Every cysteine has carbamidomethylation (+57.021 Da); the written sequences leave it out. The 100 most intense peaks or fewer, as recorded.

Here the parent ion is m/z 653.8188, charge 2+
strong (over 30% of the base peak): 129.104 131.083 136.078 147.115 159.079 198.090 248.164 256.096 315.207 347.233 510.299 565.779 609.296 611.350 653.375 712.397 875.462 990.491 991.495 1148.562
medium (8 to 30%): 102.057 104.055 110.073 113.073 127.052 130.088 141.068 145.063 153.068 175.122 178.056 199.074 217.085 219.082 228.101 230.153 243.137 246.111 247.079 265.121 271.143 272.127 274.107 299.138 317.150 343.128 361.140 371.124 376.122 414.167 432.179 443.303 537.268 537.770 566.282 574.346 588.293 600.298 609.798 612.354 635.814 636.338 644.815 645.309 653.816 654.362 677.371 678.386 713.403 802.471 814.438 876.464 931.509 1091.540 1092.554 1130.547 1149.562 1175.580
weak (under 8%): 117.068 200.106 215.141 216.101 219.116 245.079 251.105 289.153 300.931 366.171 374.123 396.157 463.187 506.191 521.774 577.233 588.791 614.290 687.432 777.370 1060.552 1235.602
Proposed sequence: ASGTDYTTYVTK
Posterior probability: 0.99
Modifications: none
Elemental formula: C57H87N13O22
Calculated mass: 1305.6089 Da
Explained intensity: 73%
Backbone bonds with an ion: 11 of 11
Protein: Beta-lactamase family protein (MX635_09970, A0AAW8RCJ2)
Residues: 225-236
Protein's organism: Carnobacterium divergens
Explained peaks: 117.068 = int(SG-CO), 127.052 = int(SG-H2O), 129.104 = y1-H2O, 130.088 = y1-NH3, 131.083 = a2, 136.078 = imm(Y), 141.068 = b2-H2O, 145.063 = int(SG), 147.115 = y1, 159.079 = b2, 198.090 = b3-H2O, 199.074 = int(TD-H2O), 216.101 = b3, 217.085 = int(TD), 228.101 = int(SGT-H2O), 230.153 = y2-H2O, 246.111 = int(SGT), 248.164 = y2, 256.096 = int(GTD-H2O), 265.121 = int(YT), 274.107 = int(GTD), 289.153 = a4, 299.138 = b4-H2O, 317.150 = b4, 347.233 = y3, 361.140 = int(SGTD), 366.171 = int(YTT), 414.167 = b5-H2O, 432.179 = b5, 510.299 = y4, 537.268 = y9-H2O++, 537.770 = y9-H2O++ 13C, 565.779 = y10-H2O++, 566.282 = y10-H2O++ 13C, 577.233 = b6-H2O, 609.296 = y11-H2O++, 609.798 = y11-H2O++ 13C, 611.350 = y5, 612.354 = y5 13C, 644.815 = precursor-H2O++, 653.816 = precursor++, 712.397 = y6, 713.403 = y6 13C, 875.462 = y7, 876.464 = y7 13C, 990.491 = y8, 991.495 = y8 13C, 1091.540 = y9, 1130.547 = y10-H2O, 1148.562 = y10, 1149.562 = y10 13C, 1235.602 = y11
Probably co-isolated: MDEEDLMKPAK/2 at m/z 653.81, with 247.079 = b2, 315.207 = y3, 376.122 = b3, 443.303 = y4, 574.346 = y5, 687.432 = y6, 931.509 = y8, 1060.552 = y9, 1175.580 = y10

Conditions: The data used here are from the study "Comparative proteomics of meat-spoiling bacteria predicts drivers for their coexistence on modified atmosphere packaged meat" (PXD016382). Sample details: material: bacterial cells; medium: meat simulation medium; time: exponential growth phase. Digestion was done with trypsin. Data were collected with HCD fragmentation on Q Exactive HF-X.